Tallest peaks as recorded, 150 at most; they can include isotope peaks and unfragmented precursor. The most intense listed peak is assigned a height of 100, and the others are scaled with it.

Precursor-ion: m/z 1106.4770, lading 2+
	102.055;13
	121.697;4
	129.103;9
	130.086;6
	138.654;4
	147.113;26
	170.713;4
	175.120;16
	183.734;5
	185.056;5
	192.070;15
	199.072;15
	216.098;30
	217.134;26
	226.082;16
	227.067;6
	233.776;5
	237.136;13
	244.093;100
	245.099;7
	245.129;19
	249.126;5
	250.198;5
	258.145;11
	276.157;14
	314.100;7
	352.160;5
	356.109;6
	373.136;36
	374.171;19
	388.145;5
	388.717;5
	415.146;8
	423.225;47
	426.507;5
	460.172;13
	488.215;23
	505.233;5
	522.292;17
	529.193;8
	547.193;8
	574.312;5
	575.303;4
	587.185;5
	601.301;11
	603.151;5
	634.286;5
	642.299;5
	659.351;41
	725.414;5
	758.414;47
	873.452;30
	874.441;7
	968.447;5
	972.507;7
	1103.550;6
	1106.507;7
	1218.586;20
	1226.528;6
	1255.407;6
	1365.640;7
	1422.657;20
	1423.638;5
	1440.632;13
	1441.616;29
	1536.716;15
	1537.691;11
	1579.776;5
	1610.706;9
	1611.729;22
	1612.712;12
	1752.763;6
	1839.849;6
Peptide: NEESSENGFDMVDVHVFEK
Match confidence: almost certain
Modified residues: none
Elemental formula: C94H138N24O36S
Monoisotopic mass: 2210.9426 Da
Precursor mass error: -1.4 ppm
Bonds covered: 17 of 18
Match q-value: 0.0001
From protein: Surfactin synthase subunit 3 (srfAC, Q08787)
Protein positions: 365-383
Precursor neutral mass: 2210.939 Da
Fragment assignments: 244.093 b2; 423.225 y3; 758.414 y6; 659.351 y5; 373.136 b3; 873.452 y7; 216.098 a2; 147.113 y1; 1218.586 y10; 1422.657 y12; 522.292 y4; 226.082 b2-H2O; 1536.716 y13; 276.157 y2; 460.172 b4; 237.136 int(VH); 102.055 E immonium; 258.145 y2-H2O; 129.103 y1-H2O; 547.193 b5; 529.193 b5-H2O; 245.099 b2 13C; 972.507 y8; 1365.640 y11; 1103.550 y9; 1839.849 y16; 356.109 b3-NH3; 227.067 b2-NH3; 1752.763 y15; 130.086 y1-NH3; 388.145 int(SENG); 352.160 int(DVH)

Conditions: The analysed material came from Bacillus subtilis subsp. subtilis str. 168. Conditions of this sample: strain: 168. The protease used was trypsin. These spectra were measured on Q Exactive.